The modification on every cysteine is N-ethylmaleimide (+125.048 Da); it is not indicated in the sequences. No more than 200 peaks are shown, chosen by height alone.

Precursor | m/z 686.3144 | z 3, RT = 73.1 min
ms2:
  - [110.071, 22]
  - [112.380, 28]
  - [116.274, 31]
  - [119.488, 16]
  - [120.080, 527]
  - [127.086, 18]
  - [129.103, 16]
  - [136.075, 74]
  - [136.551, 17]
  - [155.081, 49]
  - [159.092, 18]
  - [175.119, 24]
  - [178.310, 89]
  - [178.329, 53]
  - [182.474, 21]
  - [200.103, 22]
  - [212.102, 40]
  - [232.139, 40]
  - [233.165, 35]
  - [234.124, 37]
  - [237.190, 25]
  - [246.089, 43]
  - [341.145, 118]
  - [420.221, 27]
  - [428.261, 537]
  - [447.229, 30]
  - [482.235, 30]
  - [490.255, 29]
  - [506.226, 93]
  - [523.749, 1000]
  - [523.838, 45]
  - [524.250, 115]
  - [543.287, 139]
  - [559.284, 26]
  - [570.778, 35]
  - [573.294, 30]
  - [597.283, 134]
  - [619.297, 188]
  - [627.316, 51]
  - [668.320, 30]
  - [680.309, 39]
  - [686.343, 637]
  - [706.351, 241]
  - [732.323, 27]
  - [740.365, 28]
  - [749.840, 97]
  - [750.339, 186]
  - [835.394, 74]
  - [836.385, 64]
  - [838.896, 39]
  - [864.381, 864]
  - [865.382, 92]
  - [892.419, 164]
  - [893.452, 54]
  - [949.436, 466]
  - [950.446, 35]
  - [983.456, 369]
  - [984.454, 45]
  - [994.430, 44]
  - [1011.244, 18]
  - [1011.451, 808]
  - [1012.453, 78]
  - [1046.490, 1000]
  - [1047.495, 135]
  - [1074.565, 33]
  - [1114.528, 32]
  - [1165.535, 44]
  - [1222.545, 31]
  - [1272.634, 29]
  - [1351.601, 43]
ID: RFWEMNFPGGEYDPVGR - 99%
Calculated mass: 2055.9261 Da; Share of listed intensity explained: 82%
Annotated peaks:
175.119,y1
232.139,y2
428.261,y4
543.287,y5
706.351,y6
835.394,y7
892.419,y8
949.436,y9
1046.490,y10
523.749,y10++
597.283,y11++
490.255,b3
619.297,b4
750.339,b5
864.381,b6
1011.451,b7
506.226,b7++
1222.545,b10
732.323,b5-H2O
994.430,b7-NH3
836.385,a6
983.456,a7
680.309,precursor-H2O+++
127.086,internal PG-CO
155.081,internal PG
212.102,internal PGG
246.089,internal MN
341.145,internal PGGE
120.080,immonium F
136.075,immonium Y
159.092,immonium W
524.250,y10++ isotope
865.382,b6 isotope
950.446,y9 isotope
984.454,a7 isotope
1012.453,b7 isotope
1047.495,y10 isotope

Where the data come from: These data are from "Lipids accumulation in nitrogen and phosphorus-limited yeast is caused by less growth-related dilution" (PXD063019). Organisms in this study: Yarrowia lipolytica and Rhodotorula toruloides. Recorded for this sample: strain: IFO0880; material: cells; method: label-free data-dependent acquisition, Orbitrap Fusion Lumos. Cleavage enzyme: trypsin. Fragmentation was done with HCD.